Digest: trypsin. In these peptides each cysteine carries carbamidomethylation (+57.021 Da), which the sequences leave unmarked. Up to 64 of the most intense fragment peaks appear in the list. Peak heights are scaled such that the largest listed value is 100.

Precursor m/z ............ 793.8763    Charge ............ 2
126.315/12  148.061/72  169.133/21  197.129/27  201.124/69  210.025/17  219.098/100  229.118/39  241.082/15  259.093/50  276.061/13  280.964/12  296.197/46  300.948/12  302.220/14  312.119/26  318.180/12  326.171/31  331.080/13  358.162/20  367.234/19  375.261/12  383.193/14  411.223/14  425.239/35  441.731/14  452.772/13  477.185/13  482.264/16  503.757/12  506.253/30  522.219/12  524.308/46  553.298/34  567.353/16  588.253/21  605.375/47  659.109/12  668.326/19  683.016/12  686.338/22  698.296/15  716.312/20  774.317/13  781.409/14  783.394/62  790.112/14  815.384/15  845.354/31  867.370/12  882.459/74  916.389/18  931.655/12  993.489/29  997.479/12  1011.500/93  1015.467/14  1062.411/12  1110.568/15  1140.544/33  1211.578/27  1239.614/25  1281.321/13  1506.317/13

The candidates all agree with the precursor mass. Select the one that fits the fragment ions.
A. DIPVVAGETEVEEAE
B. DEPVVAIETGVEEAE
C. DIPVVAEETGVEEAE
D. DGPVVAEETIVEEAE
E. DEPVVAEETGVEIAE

(A)

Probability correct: 0.99
Matched peaks: 219.098 y2 | 1011.500 b10 | 882.459 b9 | 148.061 y1 | 201.124 a2 | 524.308 b5 | 296.197 internal-PVV | 229.118 b2 | 425.239 b4 | 553.298 internal-PVVAGE | 326.171 b3 | 993.489 b10-H2O | 1239.614 b12 | 358.162 internal-EVE | 367.234 internal-PVVA | 1110.568 b11 | 781.409 b8 | 477.185 y4